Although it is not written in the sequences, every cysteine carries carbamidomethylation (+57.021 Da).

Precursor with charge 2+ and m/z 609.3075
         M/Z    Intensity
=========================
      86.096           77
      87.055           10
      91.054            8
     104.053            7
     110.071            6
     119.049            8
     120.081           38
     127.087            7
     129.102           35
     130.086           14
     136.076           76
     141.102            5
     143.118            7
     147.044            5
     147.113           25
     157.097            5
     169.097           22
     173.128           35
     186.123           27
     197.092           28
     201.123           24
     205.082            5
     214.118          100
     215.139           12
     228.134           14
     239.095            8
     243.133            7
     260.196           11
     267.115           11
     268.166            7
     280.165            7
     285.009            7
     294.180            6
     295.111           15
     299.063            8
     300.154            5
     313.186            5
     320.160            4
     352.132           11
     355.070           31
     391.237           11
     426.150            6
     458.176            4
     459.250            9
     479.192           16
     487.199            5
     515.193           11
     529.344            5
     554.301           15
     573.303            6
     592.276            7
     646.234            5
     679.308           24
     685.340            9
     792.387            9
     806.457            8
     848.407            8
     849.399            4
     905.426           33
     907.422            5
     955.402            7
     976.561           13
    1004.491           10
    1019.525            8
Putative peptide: VNVGYMYMIK 99%
PTMs: none
Elemental formula: C56H88N12O14S2
Precursor error: +1.6 ppm
Bond coverage: 8 of 9
Stretches of unproven order: V1-N2
Interpreted peaks: [(214.118, "b2"), (86.096, "imm. L/I"), (136.076, "imm. Y"), (129.102, "y1-18"), (905.426, "y7"), (197.092, "b2-17"), (186.123, "a2"), (147.113, "y1"), (295.111, "YM internal"), (554.301, "y4"), (130.086, "y1-17"), (391.237, "y3"), (260.196, "y2"), (352.132, "GYM internal"), (267.115, "YM-28 internal"), (515.193, "GYMY internal"), (87.055, "imm. N"), (1004.491, "y8"), (685.340, "y5"), (848.407, "y6"), (104.053, "imm. M"), (426.150, "MYM internal"), (157.097, "VG internal"), (313.186, "b3"), (458.176, "YMY internal"), (320.160, "VGY internal")]
Probable co-eluting peptide: LEGLNYQILR (2+), giving b2 243.133, b3 300.154, y4 529.344, y6 806.457, y8 976.561

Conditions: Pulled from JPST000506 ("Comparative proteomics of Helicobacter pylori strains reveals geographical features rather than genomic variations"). Sample details: organism: Helicobacter pylori. Digestion was done with trypsin.